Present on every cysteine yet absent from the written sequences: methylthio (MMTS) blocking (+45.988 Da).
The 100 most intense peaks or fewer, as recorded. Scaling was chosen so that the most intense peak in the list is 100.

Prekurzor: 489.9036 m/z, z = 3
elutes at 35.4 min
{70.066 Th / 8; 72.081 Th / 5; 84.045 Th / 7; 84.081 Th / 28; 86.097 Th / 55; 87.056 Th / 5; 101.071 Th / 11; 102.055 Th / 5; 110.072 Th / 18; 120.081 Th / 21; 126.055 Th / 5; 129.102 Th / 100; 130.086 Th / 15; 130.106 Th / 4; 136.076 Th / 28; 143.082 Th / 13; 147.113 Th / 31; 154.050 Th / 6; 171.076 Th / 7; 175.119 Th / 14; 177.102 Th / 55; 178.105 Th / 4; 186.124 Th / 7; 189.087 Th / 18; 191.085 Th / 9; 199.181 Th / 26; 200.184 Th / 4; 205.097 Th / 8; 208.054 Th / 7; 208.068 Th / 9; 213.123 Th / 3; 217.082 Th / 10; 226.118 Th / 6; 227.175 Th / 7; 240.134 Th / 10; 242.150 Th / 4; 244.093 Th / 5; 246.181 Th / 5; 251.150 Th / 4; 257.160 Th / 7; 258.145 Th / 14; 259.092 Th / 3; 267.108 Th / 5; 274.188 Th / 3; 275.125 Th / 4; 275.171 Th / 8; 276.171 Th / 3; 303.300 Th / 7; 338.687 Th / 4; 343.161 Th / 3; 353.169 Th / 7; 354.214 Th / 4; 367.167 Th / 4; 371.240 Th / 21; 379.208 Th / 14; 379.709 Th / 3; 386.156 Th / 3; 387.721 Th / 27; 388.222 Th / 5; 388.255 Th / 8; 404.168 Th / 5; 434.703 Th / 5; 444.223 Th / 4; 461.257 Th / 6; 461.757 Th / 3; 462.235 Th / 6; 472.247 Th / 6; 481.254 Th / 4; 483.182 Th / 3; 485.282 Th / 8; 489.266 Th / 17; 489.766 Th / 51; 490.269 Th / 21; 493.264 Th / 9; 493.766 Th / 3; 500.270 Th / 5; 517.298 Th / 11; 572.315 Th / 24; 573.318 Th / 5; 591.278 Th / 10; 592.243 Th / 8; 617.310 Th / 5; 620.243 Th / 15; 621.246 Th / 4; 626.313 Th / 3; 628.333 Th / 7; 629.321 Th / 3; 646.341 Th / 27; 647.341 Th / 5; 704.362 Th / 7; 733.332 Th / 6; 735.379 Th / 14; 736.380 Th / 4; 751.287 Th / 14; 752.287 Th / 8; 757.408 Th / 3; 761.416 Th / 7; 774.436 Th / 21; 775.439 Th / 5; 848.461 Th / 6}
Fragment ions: y1 +R = 175.119; y2 +V = 274.188; y3 +P = 371.240; y3 2+ = 186.124; y4 +N = 485.282; y5 +S = 572.315; y6 +Y = 735.379; y7 +L = 848.461; y8 2+ +H = 493.264; y10 2+ +EH = 626.313; b2 +SE = 217.082; b4 +EH = 483.182; b5 +H = 620.243; b6 +L = 733.332; b6 2+ = 367.167; y2-NH3 = 257.160; y3-NH3 = 354.214; y10-H2O 2+ = 617.310; a2 = 189.087; a5 = 592.243; int(EHH-H2O) = 386.156; int(EHH) = 404.168; imm. P = 70.066; imm. V = 72.081; imm. E-H2O = 84.045; imm. L/I = 86.097; imm. N = 87.056; imm. E = 102.055; imm. H = 110.072; imm. Y = 136.076; y8 2+ 13C = 493.766; y5 13C = 573.318; b5 13C = 621.246; y6 13C = 736.380
Suggested sequence: SEEHHLYSNPVR
Estimated confidence: 99%
Molecular formula: C63H94N20O21; Calculated monoisotopic mass: 1466.6902 Da; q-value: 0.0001; Protein: U2 snRNP-associated SURP motif-containing protein (U2surp, Q6NV83); Protein positions: 811-822; Order taken from the database: S1-E2, E3-H4
Likely interfering peptide: GFKEEIQK/2 at m/z 489.77, with y1 = 147.113; b2 = 205.097; y2 = 275.171; y3 = 388.255; b4 = 462.235; y4 = 517.298; b5 = 591.278; y5 = 646.341; b6 = 704.362; y6 = 774.436

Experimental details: Sample species: Mus musculus. Sample details: strain: TSGFP trophoblast stem cell line; material: trophoblast stem cells; genotype: Tbl1x-3xFlag overexpression; treatment: PD0325901; dose: 3 µM; extract: anti-FLAG co-immunoprecipitation of nuclear extract, on-bead digest; method: Q Exactive HF. Peptides were produced with trypsin as the protease. The technique used to fragment the peptides was HCD.